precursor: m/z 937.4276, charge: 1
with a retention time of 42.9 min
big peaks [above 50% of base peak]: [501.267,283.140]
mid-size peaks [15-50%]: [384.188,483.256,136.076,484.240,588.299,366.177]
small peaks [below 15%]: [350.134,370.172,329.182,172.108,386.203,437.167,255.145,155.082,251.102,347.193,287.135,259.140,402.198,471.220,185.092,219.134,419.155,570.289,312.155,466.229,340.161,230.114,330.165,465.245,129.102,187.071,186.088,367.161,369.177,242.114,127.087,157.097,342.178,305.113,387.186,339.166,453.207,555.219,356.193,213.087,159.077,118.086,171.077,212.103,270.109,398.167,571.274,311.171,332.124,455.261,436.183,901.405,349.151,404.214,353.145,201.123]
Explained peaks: 118.086 -> y1; 127.087 -> int PG-CO; 136.076 -> imm. Y; 155.082 -> int PG; 157.097 -> int SP-CO; 159.077 -> a2; 185.092 -> int SP; 186.088 -> int GQ; 187.071 -> b2; 201.123 -> y2-H2O; 212.103 -> int QT-H2O; 219.134 -> y2; 230.114 -> int QT; 242.114 -> int SPG; 251.102 -> int YS; 283.140 -> int PGQ; 287.135 -> int GQT; 329.182 -> y3-H2O; 347.193 -> y3; 350.134 -> b3; 370.172 -> int SPGQ; 384.188 -> int PGQT; 386.203 -> y4-H2O; 387.186 -> y4-NH3; 404.214 -> y4; 419.155 -> b4-H2O; 437.167 -> b4; 483.256 -> y5-H2O; 484.240 -> y5-NH3; 501.267 -> y5; 570.289 -> y6-H2O; 571.274 -> y6-NH3; 588.299 -> y6
ID: DAYSPGQTV (99%)
PTMs: none; Share of listed intensity explained: 77%; Backbone bonds with an ion: 7 of 8; Source protein: Complement C5 (C5, P01031); Position in protein: 580-588; Precursor neutral mass: 936.420 Da; Residues the ladder does not order: D1-A2

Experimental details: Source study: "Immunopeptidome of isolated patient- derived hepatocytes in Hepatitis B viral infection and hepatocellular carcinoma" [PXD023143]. Sample organism: Homo sapiens. Sample details: extract: HLA-I bound peptides (immunoprecipitation). The analysis was done without digesting the sample with a protease. MS2 spectra: HCD, acquired on Orbitrap Fusion Lumos.